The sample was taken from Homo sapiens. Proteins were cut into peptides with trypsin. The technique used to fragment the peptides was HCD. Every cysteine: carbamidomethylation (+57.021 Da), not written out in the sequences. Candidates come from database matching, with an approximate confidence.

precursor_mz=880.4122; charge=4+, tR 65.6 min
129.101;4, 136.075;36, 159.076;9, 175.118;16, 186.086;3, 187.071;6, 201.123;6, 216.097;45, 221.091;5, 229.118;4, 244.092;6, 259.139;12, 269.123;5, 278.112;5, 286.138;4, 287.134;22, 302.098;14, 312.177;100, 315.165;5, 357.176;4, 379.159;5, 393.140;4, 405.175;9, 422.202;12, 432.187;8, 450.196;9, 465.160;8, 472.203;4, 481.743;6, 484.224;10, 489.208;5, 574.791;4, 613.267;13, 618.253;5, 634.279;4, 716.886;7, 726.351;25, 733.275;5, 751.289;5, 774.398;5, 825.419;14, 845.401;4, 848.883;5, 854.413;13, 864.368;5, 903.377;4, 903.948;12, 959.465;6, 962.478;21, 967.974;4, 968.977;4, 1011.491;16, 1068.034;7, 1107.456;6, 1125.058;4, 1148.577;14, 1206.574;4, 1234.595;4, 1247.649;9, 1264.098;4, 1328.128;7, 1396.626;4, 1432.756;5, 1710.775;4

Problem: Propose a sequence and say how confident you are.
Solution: TGGAYGEDLGADYNLSQVCDGKVSVHVIEGDHR 99%

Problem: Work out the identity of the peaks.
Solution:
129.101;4 ?, 136.075;36 Imm-Y, 159.076;9 b2, 175.118;16 y1, 186.086;3 internal-GGA, 187.071;6 internal-GE, 201.123;6 internal-LS, 216.097;45 b3, 221.091;5 internal-YG, 229.118;4 internal-DL, 244.092;6 internal-GAD, 259.139;12 a4, 269.123;5 b4-H2O, 278.112;5 internal-YN, 286.138;4 internal-DLG, 287.134;22 b4, 302.098;14 internal-GED, 312.177;100 y2, 315.165;5 internal-NLS, 357.176;4 internal-DLGA, 379.159;5 ?, 393.140;4 internal-DYN, 405.175;9 ?, 422.202;12 a5, 432.187;8 b5-H2O, 450.196;9 b5, 465.160;8 internal-YGED, 472.203;4 ?, 481.743;6 y8^2+, 484.224;10 y4, 489.208;5 b6-H2O, 574.791;4 y10^2+, 613.267;13 y5, 618.253;5 b7-H2O, 634.279;4 ?, 716.886;7 y13^2+, 726.351;25 y6, 733.275;5 b8-H2O, 751.289;5 b8, 774.398;5 y14^2+, 825.419;14 y7, 845.401;4 y15-H2O^2+, 848.883;5 ?, 854.413;13 y15^2+, 864.368;5 b9, 903.377;4 b10-H2O, 903.948;12 y16^2+, 959.465;6 y17-NH3^2+, 962.478;21 y8, 967.974;4 y17^2+, 968.977;4 ?, 1011.491;16 y18^2+, 1068.034;7 y19^2+, 1107.456;6 b12, 1125.058;4 y20^2+, 1148.577;14 y10, 1206.574;4 ?, 1234.595;4 ?, 1247.649;9 y11, 1264.098;4 y22^2+, 1328.128;7 y24^2+, 1396.626;4 ?, 1432.756;5 y13, 1710.775;4 ?

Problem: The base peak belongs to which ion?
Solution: m/z 312.177: y2, the last 2 residues (HR), charge 1+.

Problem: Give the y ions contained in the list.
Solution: y1, y2, y4, y5, y6, y7, y8, y10, y11, y13, y14, y15, y16, y17, y18, y19, y20, y22 and y24.

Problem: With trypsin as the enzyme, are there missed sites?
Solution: Yes; the enzyme missed 1, after K22.